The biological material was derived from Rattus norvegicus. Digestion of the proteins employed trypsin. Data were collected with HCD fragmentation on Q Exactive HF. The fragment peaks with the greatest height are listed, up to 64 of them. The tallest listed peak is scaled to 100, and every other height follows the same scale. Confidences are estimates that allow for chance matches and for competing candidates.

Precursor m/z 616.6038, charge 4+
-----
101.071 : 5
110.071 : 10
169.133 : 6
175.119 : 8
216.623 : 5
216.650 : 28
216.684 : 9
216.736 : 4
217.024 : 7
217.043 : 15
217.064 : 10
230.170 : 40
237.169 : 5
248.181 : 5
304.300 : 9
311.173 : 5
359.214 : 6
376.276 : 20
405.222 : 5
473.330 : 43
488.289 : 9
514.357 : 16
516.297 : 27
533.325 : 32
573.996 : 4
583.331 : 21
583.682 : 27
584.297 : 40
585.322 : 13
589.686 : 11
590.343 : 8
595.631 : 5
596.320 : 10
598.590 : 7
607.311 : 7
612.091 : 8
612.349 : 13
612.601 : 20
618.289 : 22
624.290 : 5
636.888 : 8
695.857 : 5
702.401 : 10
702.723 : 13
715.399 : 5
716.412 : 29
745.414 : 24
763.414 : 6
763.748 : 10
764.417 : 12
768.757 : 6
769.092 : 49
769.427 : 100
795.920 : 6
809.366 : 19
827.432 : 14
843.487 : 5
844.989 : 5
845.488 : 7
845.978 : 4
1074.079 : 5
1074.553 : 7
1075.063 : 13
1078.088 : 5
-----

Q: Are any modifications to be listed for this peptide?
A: Yes. On the peptide: a TMT 6/10/11-plex tag on the N-terminus, a TMT 6/10/11-plex tag on K5, a TMT 6/10/11-plex tag on K10 and a TMT 6/10/11-plex tag on K14.

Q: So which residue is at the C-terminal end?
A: It is lysine (K).

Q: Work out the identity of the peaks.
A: 376.276 (y1), 716.412 (y4), 636.888 (y7++), 702.401 (y13+++), 359.214 (b1), 618.289 (b4), 488.289 (b5++), 596.320 (b7++), 695.857 (b9++), 583.331 (b10+++), 612.091 (precursor-H2O++++), 612.349 (precursor-NH3++++), 101.071 (immonium Q), 230.170 (cleaved tag), 612.601 (precursor-NH3++++ M+1)

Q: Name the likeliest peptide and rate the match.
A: [TMT6plex]-ESGDK[TMT6plex]SEAQK[TMT6plex]PNEK[TMT6plex] (0.99)

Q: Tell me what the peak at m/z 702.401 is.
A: m/z 702.401 represents y13+++, namely the last 13 residues (SGDKSEAQKPNEK), charge 3+.